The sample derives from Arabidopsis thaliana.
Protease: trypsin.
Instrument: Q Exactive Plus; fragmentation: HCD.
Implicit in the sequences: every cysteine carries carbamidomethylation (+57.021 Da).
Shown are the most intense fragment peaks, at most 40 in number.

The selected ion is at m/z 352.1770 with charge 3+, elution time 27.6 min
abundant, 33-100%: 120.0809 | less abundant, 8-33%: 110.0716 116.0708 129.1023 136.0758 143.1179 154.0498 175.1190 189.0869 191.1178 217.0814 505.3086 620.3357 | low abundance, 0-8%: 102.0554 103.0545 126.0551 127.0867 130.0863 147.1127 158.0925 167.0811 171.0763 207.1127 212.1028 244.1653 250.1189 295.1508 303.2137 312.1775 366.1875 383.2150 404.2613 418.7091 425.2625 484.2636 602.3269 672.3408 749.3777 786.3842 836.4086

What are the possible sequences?
AFSEDTTKR (prob. 99%)

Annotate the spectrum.
175.1190 -> y1, 303.2137 -> y2, 404.2613 -> y3, 505.3086 -> y4, 620.3357 -> y5, 749.3777 -> y6, 836.4086 -> y7, 418.7091 -> y7 2+, 158.0925 -> y1-NH3, 602.3269 -> y5-H2O, 366.1875 -> y6-H2O 2+, 191.1178 -> a2, 189.0869 -> int(SE-CO), 217.0814 -> int(SE), 102.0554 -> imm(E), 120.0809 -> imm(F)

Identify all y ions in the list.
y1, y2, y3, y4, y5, y6 and y7.